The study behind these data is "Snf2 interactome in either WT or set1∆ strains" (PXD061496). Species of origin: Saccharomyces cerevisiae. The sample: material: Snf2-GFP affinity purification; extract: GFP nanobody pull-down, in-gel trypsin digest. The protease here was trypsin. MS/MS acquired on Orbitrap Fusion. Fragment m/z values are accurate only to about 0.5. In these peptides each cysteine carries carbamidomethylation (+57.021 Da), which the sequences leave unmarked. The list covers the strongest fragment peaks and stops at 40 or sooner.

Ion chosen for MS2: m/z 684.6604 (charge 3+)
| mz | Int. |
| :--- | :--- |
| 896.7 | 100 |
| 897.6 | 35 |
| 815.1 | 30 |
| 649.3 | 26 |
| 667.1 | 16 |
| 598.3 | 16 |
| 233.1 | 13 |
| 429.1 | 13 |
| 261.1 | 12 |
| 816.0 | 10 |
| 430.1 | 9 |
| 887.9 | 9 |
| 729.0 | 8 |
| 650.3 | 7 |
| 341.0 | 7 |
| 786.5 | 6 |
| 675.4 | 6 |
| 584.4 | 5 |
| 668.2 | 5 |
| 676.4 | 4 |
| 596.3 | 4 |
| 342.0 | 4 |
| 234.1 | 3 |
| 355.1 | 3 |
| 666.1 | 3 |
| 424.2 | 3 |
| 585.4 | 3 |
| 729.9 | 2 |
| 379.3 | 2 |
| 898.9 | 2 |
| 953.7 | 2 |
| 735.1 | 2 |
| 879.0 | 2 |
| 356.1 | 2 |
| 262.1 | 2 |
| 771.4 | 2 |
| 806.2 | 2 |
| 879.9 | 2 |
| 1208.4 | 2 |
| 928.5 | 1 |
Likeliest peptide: FLYGDGNGKGDNDN(deam)GLGPLK [likely]; else FLYGDGNGKGDN(deam)DNGLGPLK [unlikely]; else FLYGDGN(deam)GKGDNDNGLGPLK [unlikely]
Localization is not certain.
Organism: Saccharomyces cerevisiae; Observed mass: 2050.959 Da
Fragment ions under the best match: {"y18++": 896.7, "y17++": 815.1, "y18+++": 598.3, "a2+": 233.1, "y13+++": 429.1, "b2+": 261.1, "y15++": 729.0, "y16++": 786.5, "y6+": 584.4, "b5+": 596.3, "b3+": 424.2, "b19++": 953.7, "b14++": 735.1, "y9+": 928.5}